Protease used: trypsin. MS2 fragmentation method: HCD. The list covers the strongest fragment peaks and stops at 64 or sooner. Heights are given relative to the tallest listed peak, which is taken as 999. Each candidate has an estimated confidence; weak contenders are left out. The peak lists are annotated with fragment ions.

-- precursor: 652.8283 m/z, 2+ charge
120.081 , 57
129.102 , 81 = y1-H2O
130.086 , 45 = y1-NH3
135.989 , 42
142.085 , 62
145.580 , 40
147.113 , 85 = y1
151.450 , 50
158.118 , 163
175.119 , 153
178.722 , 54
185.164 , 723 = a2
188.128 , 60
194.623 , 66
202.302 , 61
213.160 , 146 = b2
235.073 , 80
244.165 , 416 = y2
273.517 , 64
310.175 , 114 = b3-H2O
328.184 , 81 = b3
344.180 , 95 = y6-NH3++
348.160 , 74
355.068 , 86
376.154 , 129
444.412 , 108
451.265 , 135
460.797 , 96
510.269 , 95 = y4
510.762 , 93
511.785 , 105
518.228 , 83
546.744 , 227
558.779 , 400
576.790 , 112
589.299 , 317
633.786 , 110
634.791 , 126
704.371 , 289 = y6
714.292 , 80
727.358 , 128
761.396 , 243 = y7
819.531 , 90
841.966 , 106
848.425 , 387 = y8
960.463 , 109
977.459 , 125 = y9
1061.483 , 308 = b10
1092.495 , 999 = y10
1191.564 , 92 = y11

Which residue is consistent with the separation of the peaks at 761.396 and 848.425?
The gap comes to 87.029. The residue that fits is serine (S), residue mass 87.032.

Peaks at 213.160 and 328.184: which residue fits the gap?
Gap: 115.024 | Match: aspartate (D) | Residue mass: 115.027

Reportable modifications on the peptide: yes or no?
The answer is yes: deamidation on Q4.

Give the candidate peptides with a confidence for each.
LVDQ(+0.98)SGPPHEPK, probability 99%